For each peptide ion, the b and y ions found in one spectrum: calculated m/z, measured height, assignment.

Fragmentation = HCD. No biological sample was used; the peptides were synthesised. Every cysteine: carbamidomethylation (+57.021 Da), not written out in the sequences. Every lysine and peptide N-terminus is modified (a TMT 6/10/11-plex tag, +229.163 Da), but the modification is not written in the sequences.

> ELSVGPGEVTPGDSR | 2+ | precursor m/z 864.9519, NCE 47
175.119 24 y1
262.151 100 y2
359.213 71 b1
377.178 3 y3
472.297 29 b2
531.252 8 y5
559.329 34 b3
632.300 2 y6
658.397 7 b4
715.419 10 b5
731.368 2 y7
869.493 2 b7
998.536 3 b8
1071.506 1 y11

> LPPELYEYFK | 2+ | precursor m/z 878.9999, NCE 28
343.254 76 b1
376.276 4 y1
440.307 4 b2
523.344 3 y2
659.350 2 y8^2
666.402 3 b4
686.407 5 y3
707.876 100 y9^2
779.486 2 b5
815.450 2 y4
978.513 2 y5
1071.592 2 b7
1091.597 2 y6
1317.693 2 y8
1414.746 25 y9

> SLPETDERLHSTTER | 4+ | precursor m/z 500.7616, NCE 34
175.119 12 y1
297.148 2 y5^2
304.162 2 y2
317.202 18 b1
333.849 1 y8^3
365.678 2 y6^2
376.863 11 y9^3
405.209 11 y3
415.206 2 y10^3
422.220 1 y7^2
430.286 100 b2
448.888 10 y11^3
469.919 4 b10^3
498.930 3 b11^3
506.257 12 y4
524.253 13 y13^3
564.791 38 y9^2
566.295 1 b13^3
579.304 12 b8^2
593.289 17 y5
622.305 26 y10^2
635.846 14 b9^2
656.382 16 b4
672.829 49 y11^2
704.375 6 b10^2
730.348 2 y6
737.350 20 y12^2
757.429 1 b5
785.876 4 y13^2
843.432 1 y7
872.456 6 b6

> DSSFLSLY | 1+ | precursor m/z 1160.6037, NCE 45
182.081 1 y1
345.197 76 b1
432.229 57 b2
519.261 100 b3
666.330 40 b4
779.414 10 b5
866.446 2 b6

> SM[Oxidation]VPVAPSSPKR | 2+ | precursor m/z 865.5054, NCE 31
175.119 10 y1
317.202 9 b1
450.777 2 y6^2
464.238 17 b2
563.306 40 b3
584.356 15 y9^2
629.430 4 y3
633.890 4 y10^2
707.408 2 y11^2
716.462 3 y4
759.427 9 b5
778.450 3 b11^2
803.494 5 y5
830.464 17 b6
900.546 29 y6
971.584 16 y7
1070.652 3 y8
1101.581 2 b9
1167.705 100 y9
1266.773 11 y10
1413.809 3 y11
1555.892 3 b11

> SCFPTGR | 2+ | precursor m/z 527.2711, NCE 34
175.119 60 y1
232.140 6 y2
317.202 20 b1
333.188 2 y3
430.241 27 y4
477.233 48 b2
577.309 15 y5
624.301 100 b3
721.354 2 b4
737.340 19 y6
822.402 34 b5
879.423 24 b6

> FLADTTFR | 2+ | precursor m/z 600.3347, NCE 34
175.119 24 y1
322.187 4 y2
377.239 20 b1
423.235 3 y3
490.323 14 b2
524.283 100 y4
561.360 16 b3
639.310 14 y5
676.387 79 b4
710.347 8 y6
777.434 9 b5
823.431 13 y7
878.482 11 b6
1025.551 5 b7

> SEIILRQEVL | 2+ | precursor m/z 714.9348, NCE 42
132.102 9 y1
231.170 14 y2
317.202 16 b1
446.245 52 b2
471.303 27 b6^2
492.316 4 y8^2
535.332 11 b7^2
559.329 87 b3
599.853 42 b8^2
644.373 13 y5
649.388 8 b9^2
672.413 100 b4
757.457 15 y6
785.497 32 b5
870.541 16 y7
941.598 6 b6
983.625 19 y8
1112.667 7 y9